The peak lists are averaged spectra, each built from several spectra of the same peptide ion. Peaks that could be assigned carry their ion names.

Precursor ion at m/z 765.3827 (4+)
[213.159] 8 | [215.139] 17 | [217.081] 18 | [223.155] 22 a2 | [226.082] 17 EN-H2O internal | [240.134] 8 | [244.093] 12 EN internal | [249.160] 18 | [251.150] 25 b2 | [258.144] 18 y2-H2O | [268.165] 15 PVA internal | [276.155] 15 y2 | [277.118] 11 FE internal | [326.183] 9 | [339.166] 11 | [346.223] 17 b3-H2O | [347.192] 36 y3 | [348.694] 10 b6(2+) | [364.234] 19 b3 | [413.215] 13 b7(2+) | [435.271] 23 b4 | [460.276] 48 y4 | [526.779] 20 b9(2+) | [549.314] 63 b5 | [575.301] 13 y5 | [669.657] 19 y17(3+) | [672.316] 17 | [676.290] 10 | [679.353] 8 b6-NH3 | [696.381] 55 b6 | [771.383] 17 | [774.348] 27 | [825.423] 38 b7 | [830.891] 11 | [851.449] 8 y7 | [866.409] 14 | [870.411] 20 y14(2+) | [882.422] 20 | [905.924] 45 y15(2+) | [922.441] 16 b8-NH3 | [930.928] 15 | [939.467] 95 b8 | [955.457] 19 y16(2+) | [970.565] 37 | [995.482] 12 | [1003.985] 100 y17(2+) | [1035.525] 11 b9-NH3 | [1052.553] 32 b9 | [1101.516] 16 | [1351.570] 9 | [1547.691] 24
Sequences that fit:
1. HILANFENLPVAGEYMHRDIYDIAEK: 99%
Calculated mass: 3057.5018 Da; Bond coverage: 16 of 25; Protein match: Quinone-dependent D-lactate dehydrogenase (dld, P06149); Residues: 295-320

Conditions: Organism of origin: Escherichia coli. Spectra were acquired by HCD fragmentation.